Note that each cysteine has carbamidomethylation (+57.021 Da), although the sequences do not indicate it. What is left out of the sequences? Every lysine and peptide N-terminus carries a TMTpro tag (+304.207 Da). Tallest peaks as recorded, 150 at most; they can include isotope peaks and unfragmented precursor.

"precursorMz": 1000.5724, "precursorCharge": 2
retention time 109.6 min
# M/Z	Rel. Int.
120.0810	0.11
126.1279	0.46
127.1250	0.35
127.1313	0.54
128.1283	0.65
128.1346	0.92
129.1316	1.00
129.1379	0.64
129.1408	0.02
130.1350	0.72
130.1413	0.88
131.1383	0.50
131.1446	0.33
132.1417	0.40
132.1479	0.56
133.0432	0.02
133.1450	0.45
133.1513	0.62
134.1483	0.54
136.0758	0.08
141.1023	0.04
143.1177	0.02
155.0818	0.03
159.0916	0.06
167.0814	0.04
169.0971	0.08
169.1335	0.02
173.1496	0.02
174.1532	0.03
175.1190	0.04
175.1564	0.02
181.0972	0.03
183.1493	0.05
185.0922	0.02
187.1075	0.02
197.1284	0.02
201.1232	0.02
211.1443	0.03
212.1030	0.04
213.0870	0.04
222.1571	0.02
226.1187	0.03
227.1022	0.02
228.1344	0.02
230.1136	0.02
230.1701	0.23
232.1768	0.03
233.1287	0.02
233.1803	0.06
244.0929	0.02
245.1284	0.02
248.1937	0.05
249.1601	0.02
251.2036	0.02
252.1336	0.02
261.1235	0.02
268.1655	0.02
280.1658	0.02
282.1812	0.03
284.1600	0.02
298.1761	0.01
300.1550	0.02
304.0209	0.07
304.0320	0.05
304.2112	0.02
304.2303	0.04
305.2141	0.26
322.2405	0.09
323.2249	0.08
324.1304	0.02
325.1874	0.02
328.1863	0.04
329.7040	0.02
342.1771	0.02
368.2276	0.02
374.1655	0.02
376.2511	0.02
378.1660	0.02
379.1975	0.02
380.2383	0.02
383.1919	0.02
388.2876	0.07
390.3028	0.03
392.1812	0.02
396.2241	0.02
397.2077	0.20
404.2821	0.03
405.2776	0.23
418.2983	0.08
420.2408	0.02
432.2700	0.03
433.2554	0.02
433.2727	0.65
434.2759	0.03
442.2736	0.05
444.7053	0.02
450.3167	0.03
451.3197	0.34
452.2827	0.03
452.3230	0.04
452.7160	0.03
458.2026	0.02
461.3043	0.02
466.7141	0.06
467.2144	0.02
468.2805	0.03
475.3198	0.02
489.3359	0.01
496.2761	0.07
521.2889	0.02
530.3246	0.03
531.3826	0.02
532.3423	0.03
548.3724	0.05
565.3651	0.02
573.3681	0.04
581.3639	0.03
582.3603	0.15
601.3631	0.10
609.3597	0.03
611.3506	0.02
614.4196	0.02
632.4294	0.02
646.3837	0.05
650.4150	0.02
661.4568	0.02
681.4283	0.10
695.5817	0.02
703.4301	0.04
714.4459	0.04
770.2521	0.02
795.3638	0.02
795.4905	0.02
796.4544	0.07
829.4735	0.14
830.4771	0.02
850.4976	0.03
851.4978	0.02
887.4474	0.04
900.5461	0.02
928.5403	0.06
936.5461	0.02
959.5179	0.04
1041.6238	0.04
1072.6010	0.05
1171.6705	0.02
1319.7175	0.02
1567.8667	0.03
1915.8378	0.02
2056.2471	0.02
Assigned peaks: 126.1279 -> reporter ion, 127.1250 -> reporter ion, 127.1313 -> reporter ion, 128.1283 -> reporter ion, 128.1346 -> reporter ion, 129.1316 -> reporter ion, 129.1379 -> reporter ion, 129.1408 -> reporter ion, 130.1350 -> reporter ion, 130.1413 -> reporter ion, 131.1383 -> reporter ion, 131.1446 -> reporter ion, 132.1417 -> reporter ion, 132.1479 -> reporter ion, 133.1450 -> reporter ion, 133.1513 -> reporter ion, 134.1483 -> reporter ion, 136.0758 -> imm. Y, 282.1812 -> internal PAL, 300.1550 -> internal ALD, 305.2141 -> whole tag, 328.1863 -> internal LDV, 378.1660 -> internal YDV, 392.1812 -> internal LYD, 397.2077 -> internal PALD, 405.2776 -> a1, 433.2727 -> b1, 434.2759 -> b1 isotope, 451.3197 -> y1, 452.3230 -> y1 isotope, 496.2761 -> internal PALDV, 530.3246 -> b2, 573.3681 -> a3, 582.3603 -> y2, 601.3631 -> b3, 609.3597 -> internal PALDVL, 681.4283 -> y3, 714.4459 -> b4, 796.4544 -> y4, 829.4735 -> b5, 830.4771 -> b5 isotope, 900.5461 -> a6, 928.5403 -> b6, 959.5179 -> y5, 1041.6238 -> b7, 1072.6010 -> y6, 1171.6705 -> y7, 1319.7175 -> b9, 1567.8667 -> y11
Candidate sequences:
1. QPALDVLYDVMK, high, 99%
Formula: C79[13C]14H152N16[15N]4O25S | Calculated mass: 1999.1309 Da | Precursor mass error: -0.3 ppm | Matched intensity: 80% | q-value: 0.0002 | From protein: Eukaryotic translation initiation factor 3 subunit A (Eif3a, Q1JU68) | Protein's organism: Rattus norvegicus | Precursor neutral mass: 1999.130 Da

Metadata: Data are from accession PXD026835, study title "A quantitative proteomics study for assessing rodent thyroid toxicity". The sample comes from Rattus norvegicus. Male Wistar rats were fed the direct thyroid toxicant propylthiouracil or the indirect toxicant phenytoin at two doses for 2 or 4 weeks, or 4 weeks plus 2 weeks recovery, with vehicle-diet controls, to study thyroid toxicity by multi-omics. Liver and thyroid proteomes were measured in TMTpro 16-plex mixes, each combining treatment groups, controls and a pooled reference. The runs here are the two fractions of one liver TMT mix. Experimental condition: strain: Wistar (RjHan:WI), male; material: liver; fraction: 1. Digest: trypsin. MS2 spectra: HCD, acquired on Q Exactive HF.